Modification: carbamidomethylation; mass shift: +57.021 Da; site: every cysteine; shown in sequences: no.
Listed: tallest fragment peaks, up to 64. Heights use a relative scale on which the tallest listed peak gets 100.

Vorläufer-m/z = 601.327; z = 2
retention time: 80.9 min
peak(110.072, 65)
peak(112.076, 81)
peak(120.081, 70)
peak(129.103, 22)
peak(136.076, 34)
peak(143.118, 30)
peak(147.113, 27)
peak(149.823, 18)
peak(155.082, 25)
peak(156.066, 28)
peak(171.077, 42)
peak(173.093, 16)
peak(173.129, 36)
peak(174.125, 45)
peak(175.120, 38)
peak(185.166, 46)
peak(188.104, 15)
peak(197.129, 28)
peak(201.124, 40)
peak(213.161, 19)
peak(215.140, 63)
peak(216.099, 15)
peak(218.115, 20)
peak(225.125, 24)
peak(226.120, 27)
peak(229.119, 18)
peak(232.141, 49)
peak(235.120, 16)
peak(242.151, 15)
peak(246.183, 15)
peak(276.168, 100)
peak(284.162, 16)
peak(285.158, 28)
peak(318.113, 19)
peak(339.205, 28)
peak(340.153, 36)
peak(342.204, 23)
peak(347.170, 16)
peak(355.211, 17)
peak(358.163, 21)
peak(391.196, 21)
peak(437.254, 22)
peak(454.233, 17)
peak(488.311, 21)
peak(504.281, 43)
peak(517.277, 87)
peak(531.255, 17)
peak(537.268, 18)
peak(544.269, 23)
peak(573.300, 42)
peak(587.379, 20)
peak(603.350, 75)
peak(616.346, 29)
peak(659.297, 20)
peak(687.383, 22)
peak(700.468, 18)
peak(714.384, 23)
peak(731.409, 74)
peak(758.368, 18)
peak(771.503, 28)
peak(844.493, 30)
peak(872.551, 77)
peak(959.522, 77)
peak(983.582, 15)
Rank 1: ELDLQVLDTR
Probability: 0.99
Mods: none; Elemental formula: C51H88N14O19; Calculated mass: 1200.6350 Da; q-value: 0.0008; From protein: Granzyme M (GZMM, P51124); Location: 165-174; Order not fixed by the main ion series: E1-L2
Interpreted peaks: 175.120 (y(1)+); 276.168 (y(2)+); 391.196 (y(3)+); 504.281 (y(4)+); 603.350 (y(5)+); 731.409 (y(6)+); 844.493 (y(7)+); 959.522 (y(8)+); 358.163 (b(3)+); 714.384 (y(6)-NH3+); 225.125 (b(2)-H2O+); 340.153 (b(3)-H2O+); 215.140 (a(2)+); 342.204 (int LDL)

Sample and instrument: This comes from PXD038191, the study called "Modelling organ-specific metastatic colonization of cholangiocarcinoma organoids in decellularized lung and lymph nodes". The sample analysed here came from Homo sapiens. Recorded for this sample: material: decellularized lung tissue. The digesting enzyme was trypsin. Instrument: Orbitrap Fusion Lumos (fragmentation by HCD).